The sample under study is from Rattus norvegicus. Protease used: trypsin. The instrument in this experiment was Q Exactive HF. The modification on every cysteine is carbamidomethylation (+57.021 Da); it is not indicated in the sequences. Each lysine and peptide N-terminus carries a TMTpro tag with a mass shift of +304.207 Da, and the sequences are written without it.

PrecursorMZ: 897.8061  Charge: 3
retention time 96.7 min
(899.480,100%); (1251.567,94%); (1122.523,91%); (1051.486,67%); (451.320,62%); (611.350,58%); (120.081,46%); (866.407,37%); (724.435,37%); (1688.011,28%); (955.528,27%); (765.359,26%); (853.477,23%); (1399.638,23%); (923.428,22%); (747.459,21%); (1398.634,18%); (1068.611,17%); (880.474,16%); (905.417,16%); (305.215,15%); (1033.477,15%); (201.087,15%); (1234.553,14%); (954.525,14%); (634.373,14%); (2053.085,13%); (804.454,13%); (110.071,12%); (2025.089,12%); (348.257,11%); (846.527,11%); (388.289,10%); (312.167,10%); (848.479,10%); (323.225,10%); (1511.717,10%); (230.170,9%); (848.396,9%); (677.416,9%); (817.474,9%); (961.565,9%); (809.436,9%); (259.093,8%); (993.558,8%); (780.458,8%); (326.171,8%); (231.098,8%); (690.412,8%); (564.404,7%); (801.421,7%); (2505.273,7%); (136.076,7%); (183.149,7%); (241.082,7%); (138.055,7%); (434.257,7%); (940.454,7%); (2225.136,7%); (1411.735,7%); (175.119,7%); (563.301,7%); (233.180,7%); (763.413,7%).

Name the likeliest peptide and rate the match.
EESDTGQAEFLLLTELCK
Reliability: 99%

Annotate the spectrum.
451.320 y1 +K
611.350 y2 +C
724.435 y3 +L
853.477 y4 +E
954.525 y5 +T
434.257 b1 +E
563.301 b2 +E
765.359 b4 +SD
866.407 b5 +T
923.428 b6 +G
1051.486 b7 +Q
1122.523 b8 +A
1251.567 b9 +E
1398.634 b10 +F
1511.717 b11 +L
848.396 b5-18
905.417 b6-18
1033.477 b7-18
201.087 int. AE
231.098 int. TE
120.081 imm(F)
305.215 intact tag
1399.638 b10 M+1

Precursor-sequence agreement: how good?
Theoretical m/z = 897.8063, thus error = -0.2 ppm.